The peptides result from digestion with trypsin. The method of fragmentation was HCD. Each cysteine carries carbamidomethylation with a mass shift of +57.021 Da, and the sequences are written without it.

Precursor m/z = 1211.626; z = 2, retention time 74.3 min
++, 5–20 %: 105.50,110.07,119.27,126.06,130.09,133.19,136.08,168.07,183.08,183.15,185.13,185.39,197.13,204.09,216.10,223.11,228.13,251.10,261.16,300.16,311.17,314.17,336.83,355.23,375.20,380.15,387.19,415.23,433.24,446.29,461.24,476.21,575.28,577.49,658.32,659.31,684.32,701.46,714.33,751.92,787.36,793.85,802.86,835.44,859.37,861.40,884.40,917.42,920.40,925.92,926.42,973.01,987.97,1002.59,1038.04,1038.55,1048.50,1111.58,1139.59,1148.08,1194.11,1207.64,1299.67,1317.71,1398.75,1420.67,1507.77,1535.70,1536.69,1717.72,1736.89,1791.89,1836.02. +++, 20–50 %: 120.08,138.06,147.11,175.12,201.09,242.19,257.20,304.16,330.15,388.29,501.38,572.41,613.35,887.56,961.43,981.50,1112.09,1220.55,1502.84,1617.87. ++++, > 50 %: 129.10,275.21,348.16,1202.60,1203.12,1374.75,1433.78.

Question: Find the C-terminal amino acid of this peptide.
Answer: K (lysine).

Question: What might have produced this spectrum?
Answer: EAFLNTEDKGDSLDSVEALIKK (secure, 99%)

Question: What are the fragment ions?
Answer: y1 = 147.11 | y2 = 275.21 | y3 = 388.29 | y4 = 501.38 | y5 = 572.41 | y6 = 701.46 | y8 = 887.56 | y9 = 1002.59 | y13 = 1374.75 | y14 = 1502.84 | y14++ = 751.92 | y15 = 1617.87 | y18++ = 981.50 | y19++ = 1038.04 | y20++ = 1111.58 | b2 = 201.09 | b3 = 348.16 | b4 = 461.24 | b5 = 575.28 | b8 = 920.40 | b9 = 1048.50 | b11 = 1220.55 | b13 = 1420.67 | b14 = 1535.70 | b16++ = 861.40 | b17++ = 925.92 | b18++ = 961.43 | y1-H2O = 129.10 | y1-NH3 = 130.09 | y2-H2O = 257.20 | b2-H2O = 183.08 | b3-H2O = 330.15 | b6-H2O = 658.32 | b7-H2O = 787.36 | b15-H2O++ = 802.86 | a4 = 433.24 | internal-AL = 185.13 | internal-NT = 216.10 | internal-LN = 228.13 | internal-IK = 242.19 | internal-FL = 261.16 | internal-VEA = 300.16 | internal-EAL = 314.17 | internal-FLN = 375.20 | internal-SVEA = 387.19 | F immonium = 120.08 | b17++ isotope = 926.42 | y19++ isotope = 1038.55 | y20++ isotope = 1112.09 | b14 isotope = 1536.69